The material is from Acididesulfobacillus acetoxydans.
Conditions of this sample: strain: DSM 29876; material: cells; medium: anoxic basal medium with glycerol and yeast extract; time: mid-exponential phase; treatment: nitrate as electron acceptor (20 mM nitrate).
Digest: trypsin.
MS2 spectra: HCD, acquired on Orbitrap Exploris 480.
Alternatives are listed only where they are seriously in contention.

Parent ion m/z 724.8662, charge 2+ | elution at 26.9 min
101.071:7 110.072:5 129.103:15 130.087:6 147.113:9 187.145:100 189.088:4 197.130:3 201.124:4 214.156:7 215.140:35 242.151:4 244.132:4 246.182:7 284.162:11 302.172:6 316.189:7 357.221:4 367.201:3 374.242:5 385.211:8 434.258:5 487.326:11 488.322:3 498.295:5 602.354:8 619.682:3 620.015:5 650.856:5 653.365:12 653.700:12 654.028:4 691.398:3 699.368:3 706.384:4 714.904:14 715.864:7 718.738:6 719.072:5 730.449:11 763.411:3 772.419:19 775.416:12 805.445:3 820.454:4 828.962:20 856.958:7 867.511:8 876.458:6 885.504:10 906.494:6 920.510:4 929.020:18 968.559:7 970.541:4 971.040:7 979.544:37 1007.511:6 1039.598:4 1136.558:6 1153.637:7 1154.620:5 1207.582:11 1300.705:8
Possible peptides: {"QLAEMTPEQFVR": "probable"}
Formula: C63H101N17O20S; Calculated mass: 1447.7129 Da; Mass error: +3.4 ppm; Share of listed intensity explained: 11%; Source protein: Riboflavin biosynthesis protein (DEACI_0963, A0A8S0WQC4); Position in protein: 94-105; Protein's organism: Acididesulfobacillus acetoxydans; Observed mass: 1447.718 Da; Order taken from the database: Q1-L2, P7-R12
Ion assignments: 101.071 is a1 | 214.156 is a2 | 242.151 is b2 | 715.864 is precursor-H2O^2 | 775.416 is y6 | 876.458 is y7 | 1007.511 is y8 | 1136.558 is y9 | 1207.582 is y10
Likely interfering peptide: TLTSLIDKFNATHKDIQVK (3+, m/z 724.74): 147.113 is y1 | 215.140 is b2 | 246.182 is y2 | 316.189 is b3 | 374.242 is y3 | 487.326 is y4 | 602.354 is y5 | 730.449 is y6 | 867.511 is y7 | 968.559 is y8 | 1039.598 is y9 | 1153.637 is y10 | 1300.705 is y11